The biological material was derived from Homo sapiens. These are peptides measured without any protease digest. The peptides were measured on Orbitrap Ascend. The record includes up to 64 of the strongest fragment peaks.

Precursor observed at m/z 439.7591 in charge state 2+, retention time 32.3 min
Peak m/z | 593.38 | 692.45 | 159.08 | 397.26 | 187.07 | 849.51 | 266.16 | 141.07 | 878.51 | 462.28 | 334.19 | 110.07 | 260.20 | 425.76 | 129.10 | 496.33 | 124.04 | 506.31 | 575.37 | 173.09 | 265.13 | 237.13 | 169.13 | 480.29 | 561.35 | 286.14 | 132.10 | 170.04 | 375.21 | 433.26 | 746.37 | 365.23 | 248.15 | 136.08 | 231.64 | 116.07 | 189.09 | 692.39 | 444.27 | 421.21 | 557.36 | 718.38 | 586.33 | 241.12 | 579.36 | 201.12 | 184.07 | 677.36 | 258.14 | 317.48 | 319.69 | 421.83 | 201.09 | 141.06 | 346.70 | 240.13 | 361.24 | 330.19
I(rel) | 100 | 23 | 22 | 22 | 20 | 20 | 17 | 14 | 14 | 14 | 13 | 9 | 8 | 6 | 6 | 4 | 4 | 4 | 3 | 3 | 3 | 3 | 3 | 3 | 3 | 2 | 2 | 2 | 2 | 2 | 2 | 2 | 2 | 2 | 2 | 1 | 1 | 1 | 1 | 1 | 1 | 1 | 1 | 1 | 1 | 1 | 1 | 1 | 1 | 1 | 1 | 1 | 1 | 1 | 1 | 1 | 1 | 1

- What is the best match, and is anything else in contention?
  1. GEVPVHKL [0.99]

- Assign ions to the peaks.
  imm H (110.07), y1 (132.10), a2 (159.08), b2 (187.07), internal VH (237.13), a3 (258.14), y2 (260.20), internal HK (266.16), b3 (286.14), internal PVH (334.19), internal VHK (365.23), y3 (397.26), internal VPVH (433.26), internal PVHK (462.28), y4 (496.33), y5 (593.38), y6 (692.45), parent (878.51)

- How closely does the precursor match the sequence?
  Theoretical m/z 439.7584; mass error +1.7 ppm.

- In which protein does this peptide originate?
  Protein lin-7 homolog A (LIN7A, O14910), residues 43 to 50.

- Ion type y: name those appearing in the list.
  y1, y2, y3, y4, y5 and y6.